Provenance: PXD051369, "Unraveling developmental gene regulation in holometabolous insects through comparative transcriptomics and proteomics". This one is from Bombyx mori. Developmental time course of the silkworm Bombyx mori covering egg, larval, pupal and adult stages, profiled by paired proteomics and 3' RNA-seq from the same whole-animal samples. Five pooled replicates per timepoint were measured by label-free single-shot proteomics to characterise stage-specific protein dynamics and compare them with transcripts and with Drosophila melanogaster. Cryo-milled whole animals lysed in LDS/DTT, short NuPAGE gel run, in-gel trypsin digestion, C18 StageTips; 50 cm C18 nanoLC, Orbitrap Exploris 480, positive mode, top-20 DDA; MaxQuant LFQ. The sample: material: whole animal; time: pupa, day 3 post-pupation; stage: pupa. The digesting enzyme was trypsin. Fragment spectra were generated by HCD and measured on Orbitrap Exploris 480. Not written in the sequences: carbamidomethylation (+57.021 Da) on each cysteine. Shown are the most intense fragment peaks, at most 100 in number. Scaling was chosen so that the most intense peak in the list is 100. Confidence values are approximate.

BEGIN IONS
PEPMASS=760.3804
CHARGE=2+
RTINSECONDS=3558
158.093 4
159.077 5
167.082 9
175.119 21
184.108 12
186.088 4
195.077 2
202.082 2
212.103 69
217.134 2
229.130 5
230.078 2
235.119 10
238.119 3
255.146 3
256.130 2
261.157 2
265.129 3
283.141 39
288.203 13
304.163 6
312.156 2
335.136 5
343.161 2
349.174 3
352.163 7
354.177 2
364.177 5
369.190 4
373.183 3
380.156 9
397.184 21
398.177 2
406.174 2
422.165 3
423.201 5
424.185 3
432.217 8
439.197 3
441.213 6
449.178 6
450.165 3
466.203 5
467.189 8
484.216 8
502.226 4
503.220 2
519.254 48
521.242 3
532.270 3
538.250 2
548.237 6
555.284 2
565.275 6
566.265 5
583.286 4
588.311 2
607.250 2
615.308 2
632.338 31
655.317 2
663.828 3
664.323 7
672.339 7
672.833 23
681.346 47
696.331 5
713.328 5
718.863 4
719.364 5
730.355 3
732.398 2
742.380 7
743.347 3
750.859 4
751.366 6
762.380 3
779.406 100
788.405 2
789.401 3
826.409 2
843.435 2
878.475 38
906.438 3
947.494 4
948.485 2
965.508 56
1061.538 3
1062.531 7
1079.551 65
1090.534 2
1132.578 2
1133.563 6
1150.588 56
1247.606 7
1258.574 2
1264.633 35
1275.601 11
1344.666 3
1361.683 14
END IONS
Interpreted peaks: 175.119 is y1; 304.163 is y2; 432.217 is y3; 519.254 is y4; 632.338 is y5; 779.406 is y6; 878.475 is y7; 965.508 is y8; 1079.551 is y9; 1150.588 is y10; 1264.633 is y11; 1361.683 is y12; 681.346 is y12^2; 159.077 is b2; 256.130 is b3; 441.213 is b5; 158.093 is y1-17; 502.226 is y4-17; 615.308 is y5-17; 762.380 is y6-17; 947.494 is y8-18; 948.485 is y8-17; 1061.538 is y9-18; 1062.531 is y9-17; 1132.578 is y10-18; 1133.563 is y10-17; 1247.606 is y11-17; 1344.666 is y12-17; 672.339 is y12-18^2; 672.833 is y12-17^2; 238.119 is b3-18; 352.163 is b4-18; 423.201 is b5-18; 424.185 is b5-17; 184.108 is int. PN-28; 186.088 is int. NA; 202.082 is int. NS; 212.103 is int. PN; 283.141 is int. APN; 354.177 is int. APNA; 397.184 is int. PNAN; 484.216 is int. PNANS; 583.286 is int. PNANSV
Putative peptide: SAPNANSVFISQER
Reliability: very high, 99%
Next best: none
Modified residues: none
Chemical formula: C64H102N20O23
Share of listed intensity explained: 77%
Bonds covered: 12 of 13
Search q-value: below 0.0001
Stretches of unproven order: S1-A2